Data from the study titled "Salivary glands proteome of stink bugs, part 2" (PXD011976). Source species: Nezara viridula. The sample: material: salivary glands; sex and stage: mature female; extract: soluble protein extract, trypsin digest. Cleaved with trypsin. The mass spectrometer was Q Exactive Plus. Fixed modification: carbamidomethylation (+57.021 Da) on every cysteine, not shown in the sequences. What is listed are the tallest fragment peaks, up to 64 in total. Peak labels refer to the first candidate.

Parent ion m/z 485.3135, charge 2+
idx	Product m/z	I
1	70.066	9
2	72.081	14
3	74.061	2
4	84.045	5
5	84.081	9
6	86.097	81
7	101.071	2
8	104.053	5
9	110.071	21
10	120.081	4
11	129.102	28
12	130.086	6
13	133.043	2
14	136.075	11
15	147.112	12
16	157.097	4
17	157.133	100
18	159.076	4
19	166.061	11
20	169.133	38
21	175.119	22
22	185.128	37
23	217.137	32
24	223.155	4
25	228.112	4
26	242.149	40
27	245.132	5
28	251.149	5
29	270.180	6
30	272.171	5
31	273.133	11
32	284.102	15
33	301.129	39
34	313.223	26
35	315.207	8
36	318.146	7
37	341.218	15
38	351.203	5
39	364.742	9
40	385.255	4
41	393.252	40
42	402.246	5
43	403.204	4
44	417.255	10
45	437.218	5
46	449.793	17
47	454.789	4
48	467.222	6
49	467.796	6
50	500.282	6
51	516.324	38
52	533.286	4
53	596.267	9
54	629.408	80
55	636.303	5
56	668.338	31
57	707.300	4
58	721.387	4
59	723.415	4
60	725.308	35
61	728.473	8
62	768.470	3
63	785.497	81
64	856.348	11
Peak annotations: [(175.12, "y1"), (417.26, "y3"), (516.32, "y4"), (629.41, "y5"), (315.21, "y5^2"), (728.47, "y6"), (364.74, "y6^2"), (785.50, "y7"), (393.25, "y7^2"), (449.79, "y8^2"), (185.13, "b2"), (242.15, "b3"), (341.22, "b4"), (768.47, "y7-17"), (157.13, "a2"), (313.22, "a4"), (129.10, "int GV-28"), (157.10, "int GV"), (270.18, "int LGV"), (72.08, "imm. V"), (84.08, "imm. K-17"), (86.10, "imm. L/I")]
Match: ALGVIVNKR
Match probability: 99%
Close rivals: none in contention
Modifications: none
Chemical formula: C43H80N14O11
Calculated monoisotopic mass: 968.6131 Da
Error: -0.7 ppm
Backbone bonds with an ion: 7 of 8
Residues whose order the peaks leave open: N7-K8